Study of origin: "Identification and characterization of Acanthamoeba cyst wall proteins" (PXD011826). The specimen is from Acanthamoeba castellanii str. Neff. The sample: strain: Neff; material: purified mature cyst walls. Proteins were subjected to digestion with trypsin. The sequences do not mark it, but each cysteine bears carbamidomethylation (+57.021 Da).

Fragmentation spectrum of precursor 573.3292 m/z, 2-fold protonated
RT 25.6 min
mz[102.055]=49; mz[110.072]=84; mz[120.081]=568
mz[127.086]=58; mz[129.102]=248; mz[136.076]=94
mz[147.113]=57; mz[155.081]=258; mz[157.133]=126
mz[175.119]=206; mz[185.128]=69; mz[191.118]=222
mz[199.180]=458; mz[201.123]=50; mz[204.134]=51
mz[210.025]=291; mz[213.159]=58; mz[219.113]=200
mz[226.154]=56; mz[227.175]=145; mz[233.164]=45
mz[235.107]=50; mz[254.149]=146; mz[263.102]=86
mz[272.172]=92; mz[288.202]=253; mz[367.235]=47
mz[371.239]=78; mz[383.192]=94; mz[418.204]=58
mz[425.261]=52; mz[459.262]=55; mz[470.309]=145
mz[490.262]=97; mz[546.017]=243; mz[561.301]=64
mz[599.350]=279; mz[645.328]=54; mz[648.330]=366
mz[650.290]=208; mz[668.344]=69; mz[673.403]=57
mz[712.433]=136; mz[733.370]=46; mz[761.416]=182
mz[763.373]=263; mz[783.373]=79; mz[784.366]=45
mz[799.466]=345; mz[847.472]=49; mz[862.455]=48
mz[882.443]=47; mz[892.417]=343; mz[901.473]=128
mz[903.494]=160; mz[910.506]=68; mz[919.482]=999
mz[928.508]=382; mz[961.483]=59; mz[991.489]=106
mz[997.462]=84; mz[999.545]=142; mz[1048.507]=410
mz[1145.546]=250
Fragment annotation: 175.119: y1, 199.180: a2, 227.175: b2, 288.202: y2, 367.235: b4-H2O, 490.262: y4, 561.301: y5, 648.330: y6, 761.416: y7, 862.455: y8, 901.473: y9-H2O, 919.482: y9
Best hit: LIGTISASDLR (0.99)
Mods: none; Chemical formula: C49H88N14O17; Mass error: -1.2 ppm; Cleavages seen: 8 of 10; Protein match: CBS domain containing protein (ACA1_215750, L8GR40); Protein positions: 213-223; Species: Acanthamoeba castellanii; Measured neutral mass: 1144.644 Da
Probable co-eluting peptide: FAESLEVVPR/2 at m/z 573.81, with 219.113: b2, 272.172: y2, 371.239: y3, 470.309: y4, 599.350: y5, 712.433: y6, 799.466: y7, 928.508: y8, 999.545: y9